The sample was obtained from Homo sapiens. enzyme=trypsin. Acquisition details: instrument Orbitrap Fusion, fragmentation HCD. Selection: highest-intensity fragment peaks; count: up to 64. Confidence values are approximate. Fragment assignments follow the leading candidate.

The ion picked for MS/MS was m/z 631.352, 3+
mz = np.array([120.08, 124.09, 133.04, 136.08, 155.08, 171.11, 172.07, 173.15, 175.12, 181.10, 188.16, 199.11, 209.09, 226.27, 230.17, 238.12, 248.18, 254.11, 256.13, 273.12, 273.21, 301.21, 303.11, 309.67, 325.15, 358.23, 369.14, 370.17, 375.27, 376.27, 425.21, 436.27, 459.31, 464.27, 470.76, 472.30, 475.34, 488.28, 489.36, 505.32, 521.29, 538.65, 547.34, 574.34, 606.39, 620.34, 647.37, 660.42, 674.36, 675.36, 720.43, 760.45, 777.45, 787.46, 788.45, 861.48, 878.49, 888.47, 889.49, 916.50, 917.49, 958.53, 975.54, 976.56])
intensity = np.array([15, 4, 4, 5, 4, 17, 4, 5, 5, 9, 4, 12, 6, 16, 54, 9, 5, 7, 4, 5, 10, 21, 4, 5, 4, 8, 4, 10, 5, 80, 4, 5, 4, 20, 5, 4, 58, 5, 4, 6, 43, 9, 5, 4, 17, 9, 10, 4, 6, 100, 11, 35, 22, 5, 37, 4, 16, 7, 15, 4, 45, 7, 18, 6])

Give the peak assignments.
y1 +K(tmt) at 376.27 | y2 +V at 475.34 | y3 +M at 606.39 | y4 +N at 720.43 | y5 +G at 777.45 | y6 +T at 878.49 | y7 +P at 975.54 | y7 2+ at 488.28 | b1 +(tmt)-A at 301.21 | b2 +Y at 464.27 | b3 +G at 521.29 | b5 +PG at 675.36 | b6 +I at 788.45 | b7 +E at 917.49 | y6-NH3 at 861.48 | y7-NH3 at 958.53 | a1 at 273.21 | a2 at 436.27 | a5 at 647.37 | a6 at 760.45 | a7 at 889.49 | GP internal at 155.08 | GI internal at 171.11 | GN internal at 172.07 | PT-H2O internal at 181.10 | PT internal at 199.11 | PTG-H2O internal at 238.12 | PTG internal at 256.13 | TGN internal at 273.12 | GNM internal at 303.11 | PTGN internal at 370.17 | imm Y at 136.08 | whole tag at 230.17

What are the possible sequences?
(tmt)-AYGPGIEPTGNMVK(tmt)
Estimated confidence: 99%

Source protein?
Filamin-A (FLNA, P21333), residues 286 to 299.

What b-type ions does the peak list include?
b1, b2, b3, b5, b6 and b7.

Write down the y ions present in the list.
y1, y2, y3, y4, y5, y6 and y7.